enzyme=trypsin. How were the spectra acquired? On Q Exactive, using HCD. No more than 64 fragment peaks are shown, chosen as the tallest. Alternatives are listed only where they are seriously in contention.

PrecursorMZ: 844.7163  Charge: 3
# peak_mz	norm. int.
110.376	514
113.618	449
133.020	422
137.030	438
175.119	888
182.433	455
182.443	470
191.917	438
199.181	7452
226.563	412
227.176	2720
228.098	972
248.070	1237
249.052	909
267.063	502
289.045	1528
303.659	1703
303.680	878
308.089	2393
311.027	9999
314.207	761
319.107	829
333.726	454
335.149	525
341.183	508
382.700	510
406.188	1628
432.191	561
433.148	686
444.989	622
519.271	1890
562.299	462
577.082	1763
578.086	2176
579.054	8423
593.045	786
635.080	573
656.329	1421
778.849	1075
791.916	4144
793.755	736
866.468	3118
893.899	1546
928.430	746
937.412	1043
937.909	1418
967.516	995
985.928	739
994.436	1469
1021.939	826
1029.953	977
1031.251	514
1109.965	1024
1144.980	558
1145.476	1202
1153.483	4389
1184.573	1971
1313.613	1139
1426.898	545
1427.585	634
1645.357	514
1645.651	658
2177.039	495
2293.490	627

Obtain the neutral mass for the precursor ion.
The calculation (m/z − 1.00728) × 3 returns 2531.127 Da.

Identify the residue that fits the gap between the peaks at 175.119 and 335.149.
Here the gap is 160.030, a match for cysteine (C) with carbamidomethylation with its residue mass of 160.031.

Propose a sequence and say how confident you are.
IISC[+57.0215]ANSTENEEGC[+57.0215]TPLHLAC[+57.0215]R (0.99)

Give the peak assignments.
175.119 is y1 | 335.149 is y2 | 406.188 is y3 | 519.271 is y4 | 656.329 is y5 | 866.468 is y7 | 967.516 is y8 | 1184.573 is y10 | 1313.613 is y11 | 778.849 is y13(2+) | 893.899 is y15(2+) | 937.412 is y16(2+) | 994.436 is y17(2+) | 1029.953 is y18(2+) | 1109.965 is y19(2+) | 1153.483 is y20(2+) | 227.176 is b2 | 314.207 is b3 | 985.928 is y17-NH3(2+) | 1144.980 is y20-NH3(2+) | 199.181 is a2 | 248.070 is internal SC[+57.0215] | 319.107 is internal SC[+57.0215]A | 432.191 is internal ISC[+57.0215]A | 433.148 is internal SC[+57.0215]AN | 937.909 is y16(2+) isotope | 1145.476 is y20-NH3(2+) isotope

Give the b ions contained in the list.
b2 and b3.

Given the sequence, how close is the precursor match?
Theoretical m/z = 844.7140, thus error = +2.7 ppm.